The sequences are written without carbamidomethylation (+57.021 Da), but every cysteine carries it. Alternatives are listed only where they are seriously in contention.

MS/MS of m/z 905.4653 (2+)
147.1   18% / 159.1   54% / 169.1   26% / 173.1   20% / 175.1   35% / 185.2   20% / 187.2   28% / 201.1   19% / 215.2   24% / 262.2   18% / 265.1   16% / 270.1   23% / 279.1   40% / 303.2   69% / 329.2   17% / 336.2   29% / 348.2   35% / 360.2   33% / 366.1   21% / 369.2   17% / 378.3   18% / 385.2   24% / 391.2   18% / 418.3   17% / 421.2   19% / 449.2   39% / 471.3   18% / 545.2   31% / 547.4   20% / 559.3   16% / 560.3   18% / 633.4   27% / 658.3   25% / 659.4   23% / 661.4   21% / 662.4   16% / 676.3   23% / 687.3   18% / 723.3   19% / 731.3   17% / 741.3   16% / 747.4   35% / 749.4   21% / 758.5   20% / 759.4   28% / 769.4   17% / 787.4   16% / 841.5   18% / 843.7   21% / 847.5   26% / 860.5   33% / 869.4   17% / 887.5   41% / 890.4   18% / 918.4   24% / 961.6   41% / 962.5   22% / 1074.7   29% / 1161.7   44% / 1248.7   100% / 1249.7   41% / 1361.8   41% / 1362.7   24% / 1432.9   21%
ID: ITYAISSLTLAEEDQR (very strong, 99%)
Molecular formula: C78H128N20O29
Monoisotopic mass: 1808.9156 Da
Explained intensity: 46%
Organism: Trypanosoma brucei
Neutral mass: 1808.916 Da
Fragment assignments:
ion	m/z
y1	175.1
a2	187.2
b2	215.2
y2	303.2
b3-H2O	360.2
b3	378.3
y3	418.3
a4	421.2
b4	449.2
y4	547.4
y5-H2O	658.3
y5	676.3
y6	747.4
y7	860.5
y8	961.6
y8 M+1	962.5
y9	1074.7
y10	1161.7
y11	1248.7
y11 M+1	1249.7
y12	1361.8
y12 M+1	1362.7
y13	1432.9

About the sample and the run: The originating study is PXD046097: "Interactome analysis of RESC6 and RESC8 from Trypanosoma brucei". The sample was taken from Trypanosoma brucei. Experimental condition: strain: procyclic form 29-13; material: mitochondrial extract; extract: streptavidin pulldown of biotinylated proteins; genotype: RESC6-TurboID, RESC14 RNAi. The protease here was trypsin. The fragmentation method was HCD, and the measurements were made on Orbitrap Fusion Lumos. Fragments were measured at unit resolution, so match them within 0.5 m/z.